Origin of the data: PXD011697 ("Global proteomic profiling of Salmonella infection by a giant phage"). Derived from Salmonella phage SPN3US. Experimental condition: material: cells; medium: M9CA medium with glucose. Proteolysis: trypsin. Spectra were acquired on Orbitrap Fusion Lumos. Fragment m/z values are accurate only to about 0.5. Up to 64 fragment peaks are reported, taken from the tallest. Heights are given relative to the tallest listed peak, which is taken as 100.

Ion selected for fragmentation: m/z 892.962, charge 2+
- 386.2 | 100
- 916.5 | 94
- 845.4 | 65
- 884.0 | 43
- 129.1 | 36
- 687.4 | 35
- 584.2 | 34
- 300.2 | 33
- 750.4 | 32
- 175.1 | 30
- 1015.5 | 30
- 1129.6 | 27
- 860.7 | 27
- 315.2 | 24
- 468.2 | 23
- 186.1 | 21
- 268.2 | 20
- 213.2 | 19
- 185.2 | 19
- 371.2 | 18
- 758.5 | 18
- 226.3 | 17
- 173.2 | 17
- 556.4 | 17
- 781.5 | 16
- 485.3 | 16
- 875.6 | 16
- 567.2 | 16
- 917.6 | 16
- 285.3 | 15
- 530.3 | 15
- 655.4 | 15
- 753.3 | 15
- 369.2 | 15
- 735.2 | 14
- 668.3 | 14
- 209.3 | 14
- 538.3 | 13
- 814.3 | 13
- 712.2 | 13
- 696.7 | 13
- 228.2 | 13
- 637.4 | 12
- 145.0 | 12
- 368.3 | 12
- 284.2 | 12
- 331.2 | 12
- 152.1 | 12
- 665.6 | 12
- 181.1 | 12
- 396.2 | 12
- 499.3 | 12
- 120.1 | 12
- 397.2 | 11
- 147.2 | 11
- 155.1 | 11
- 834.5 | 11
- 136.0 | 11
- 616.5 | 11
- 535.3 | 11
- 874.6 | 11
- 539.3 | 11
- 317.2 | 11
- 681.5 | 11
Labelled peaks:
m/z 145.0: a2
m/z 155.1: b2-H2O
m/z 173.2: b2
m/z 175.1: y1
m/z 268.2: b3-H2O
m/z 386.2: y3
m/z 499.3: y4
m/z 567.2: b6-H2O
m/z 687.4: y6
m/z 750.4: y15²⁺
m/z 753.3: b8-NH3
m/z 758.5: y7
m/z 845.4: y8
m/z 884.0: precursor-H2O²⁺
m/z 916.5: y9
m/z 917.6: y9 iso1
m/z 1015.5: y10
m/z 1129.6: y11
Match: ATLPDSANVASASTIPNR
Est. probability: 0.99
Runners-up: n/a
Mods: none | Chemical formula: C74H125N23O28 | Calculated monoisotopic mass: 1783.9064 Da | Residues the ladder does not order: A1-T2, P4-A7, S13-T14, P16-N17